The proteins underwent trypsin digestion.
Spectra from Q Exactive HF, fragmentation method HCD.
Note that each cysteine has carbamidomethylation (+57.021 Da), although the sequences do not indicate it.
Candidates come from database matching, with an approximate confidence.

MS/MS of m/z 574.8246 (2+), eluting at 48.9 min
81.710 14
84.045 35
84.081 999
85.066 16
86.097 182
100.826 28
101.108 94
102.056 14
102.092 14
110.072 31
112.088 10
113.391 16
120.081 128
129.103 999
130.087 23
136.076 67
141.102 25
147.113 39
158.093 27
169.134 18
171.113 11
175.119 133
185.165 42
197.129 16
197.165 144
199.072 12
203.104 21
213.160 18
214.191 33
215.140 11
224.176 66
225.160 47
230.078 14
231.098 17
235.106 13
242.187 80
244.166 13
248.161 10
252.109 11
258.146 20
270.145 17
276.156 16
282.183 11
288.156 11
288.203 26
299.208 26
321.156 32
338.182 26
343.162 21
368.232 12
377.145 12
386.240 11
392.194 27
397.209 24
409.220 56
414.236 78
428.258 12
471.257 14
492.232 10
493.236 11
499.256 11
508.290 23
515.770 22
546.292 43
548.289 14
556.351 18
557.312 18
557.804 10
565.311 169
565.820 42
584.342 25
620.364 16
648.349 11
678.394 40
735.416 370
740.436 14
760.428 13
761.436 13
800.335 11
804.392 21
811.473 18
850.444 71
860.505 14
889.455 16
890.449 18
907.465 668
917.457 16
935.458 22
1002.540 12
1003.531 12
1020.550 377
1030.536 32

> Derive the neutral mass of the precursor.
Multiplying (m/z − 1.00728) by 2 gives a neutral mass of 1147.635 Da.

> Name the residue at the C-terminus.
Arginine, symbol R.

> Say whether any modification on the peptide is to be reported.
None.

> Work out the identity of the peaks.
  175.12 y1 +R
  338.18 y2 +Y
  409.22 y3 +A
  508.29 y4 +V
  565.31 y5 +G
  678.39 y6 +L
  735.42 y7 +G
  850.44 y8 +D
  907.47 y9 +G
  1020.55 y10 +L
  242.19 b2 +KL
  299.21 b3 +G
  414.24 b4 +D
  471.26 b5 +G
  584.34 b6 +L
  740.44 b8 +GV
  811.47 b9 +A
  158.09 y1-NH3
  321.16 y2-NH3
  392.19 y3-NH3
  548.29 y5-NH3
  889.46 y9-H2O
  1002.54 y10-H2O
  1003.53 y10-NH3
  224.18 b2-H2O
  225.16 b2-NH3
  282.18 b3-NH3
  397.21 b4-NH3
  101.11 a1
  214.19 a2
  386.24 a4
  556.35 a6
  565.82 precursor-H2O++
  171.11 int LG
  230.08 int GDG
  235.11 int AY
  343.16 int LGDG
  84.08 imm K-NH3
  86.10 imm L/I
  112.09 imm R-NH3
  136.08 imm Y

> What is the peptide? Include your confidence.
KLGDGLGVAYR [99%]

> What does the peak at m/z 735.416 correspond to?
Ion y7 is the peak at m/z 735.416: the last 7 residues (GLGVAYR), charge 1+.